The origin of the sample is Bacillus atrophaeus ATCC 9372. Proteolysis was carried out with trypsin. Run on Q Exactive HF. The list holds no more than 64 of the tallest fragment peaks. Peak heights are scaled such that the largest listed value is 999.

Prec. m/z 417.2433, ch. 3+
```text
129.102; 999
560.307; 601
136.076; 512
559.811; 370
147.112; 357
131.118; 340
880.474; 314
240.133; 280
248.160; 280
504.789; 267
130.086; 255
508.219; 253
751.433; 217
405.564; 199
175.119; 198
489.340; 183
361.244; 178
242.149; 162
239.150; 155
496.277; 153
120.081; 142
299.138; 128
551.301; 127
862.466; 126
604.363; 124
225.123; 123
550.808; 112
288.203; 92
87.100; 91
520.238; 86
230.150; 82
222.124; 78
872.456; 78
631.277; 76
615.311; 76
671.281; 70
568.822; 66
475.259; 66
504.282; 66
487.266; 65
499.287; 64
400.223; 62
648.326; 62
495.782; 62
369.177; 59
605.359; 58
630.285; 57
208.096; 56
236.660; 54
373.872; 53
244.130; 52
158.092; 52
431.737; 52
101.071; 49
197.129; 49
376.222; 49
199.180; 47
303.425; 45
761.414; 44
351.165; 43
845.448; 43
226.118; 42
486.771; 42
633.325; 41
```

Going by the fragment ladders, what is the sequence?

The 3+ precursor ion, m/z 417.2433, has neutral mass 1248.708 Da.

Take water plus a proton (19.018) as the start and read the y series from the C-terminus:
y1 147.112: +128.094 = K
y2 248.160: +101.048 = T
y3 361.244: +113.084 = L/I
y4 489.340: +128.096 = K
y5 604.363: +115.023 = D
y6 751.433: +147.070 = F
y7 880.474: +129.041 = E
Remaining mass between the last y ion and MH+: 369.24 = an unresolved gap

For the b series, read from the N-terminus and start from a proton (1.007):
b2 242.149: +241.142 = possibly L/I + Q
b4 499.287: +257.138 = possibly E + K, or R + T

Joining the ladders at b 242.149 and y 880.474: 128.10 = K

Reading, N- to C-terminus: {241.142}KEFDKLTK (unresolved stretches are given as masses). Each L may be isoleucine.

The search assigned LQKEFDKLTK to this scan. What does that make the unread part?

- LQ: calculated 241.143, observed 241.142
Peptide mass: 1248.708 Da (calculated).

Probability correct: 0.99
Fragment ions: 129.102: y1-H2O, 560.307: y9-NH3++, 559.811: y9-H2O++, 147.112: y1, 880.474: y7, 248.160: y2, 504.789: y8++, 130.086: y1-NH3, 751.433: y6, 489.340: y4, 361.244: y3, 242.149: b2, 496.277: y8-NH3++, 120.081: F immonium, 862.466: y7-H2O, 604.363: y5, 225.123: b2-NH3, 520.238: int KEFD, 230.150: y2-H2O, 872.456: b7-NH3, 568.822: y9++, 504.282: int FDKL, 499.287: b4, 495.782: y8-H2O++, 236.660: y4-NH3++, 244.130: int DK, 431.737: y7-H2O++, 101.071: Q immonium, 376.222: y6++